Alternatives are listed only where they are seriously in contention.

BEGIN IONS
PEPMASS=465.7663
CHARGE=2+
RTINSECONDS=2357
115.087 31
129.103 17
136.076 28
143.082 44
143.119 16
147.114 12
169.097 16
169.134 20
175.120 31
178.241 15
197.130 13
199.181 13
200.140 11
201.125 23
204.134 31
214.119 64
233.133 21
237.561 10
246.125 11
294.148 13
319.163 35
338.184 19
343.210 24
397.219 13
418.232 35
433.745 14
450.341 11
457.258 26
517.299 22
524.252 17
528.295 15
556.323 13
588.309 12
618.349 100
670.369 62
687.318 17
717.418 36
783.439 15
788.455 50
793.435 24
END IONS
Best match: AAAVTVVDGK
Probability correct: 99%
Next best: none found
Modified residues: none
Chemical formula: C40H71N11O14
Precursor error: -0.2 ppm
Share of listed intensity explained: 53%
Protein: Patterned Expression Site (pes-8, A0A4V0INE6)
Order taken from the database: none
Peak annotations: 115.087 (a2) | 129.103 (y1-H2O) | 143.082 (b2) | 147.114 (y1) | 201.125 (internal VT) | 204.134 (y2) | 214.119 (b3) | 319.163 (y3) | 418.232 (y4) | 457.258 (parent-NH3^2) | 517.299 (y5) | 618.349 (y6) | 717.418 (y7) | 788.455 (y8)

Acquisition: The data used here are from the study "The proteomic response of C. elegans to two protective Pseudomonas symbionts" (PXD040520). The sample comes from Caenorhabditis elegans. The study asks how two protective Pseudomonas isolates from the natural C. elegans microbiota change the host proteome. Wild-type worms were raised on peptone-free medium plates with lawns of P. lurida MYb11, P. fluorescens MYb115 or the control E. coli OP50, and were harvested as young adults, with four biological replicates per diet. Conditions of this sample: material: whole body; genotype: wild type; treatment: Escherichia coli OP50 (control); time: 12 h post L4 (young adult); medium: peptone-free medium plates. Proteins were cut into peptides with trypsin. Acquisition details: instrument Orbitrap Fusion Lumos, fragmentation HCD.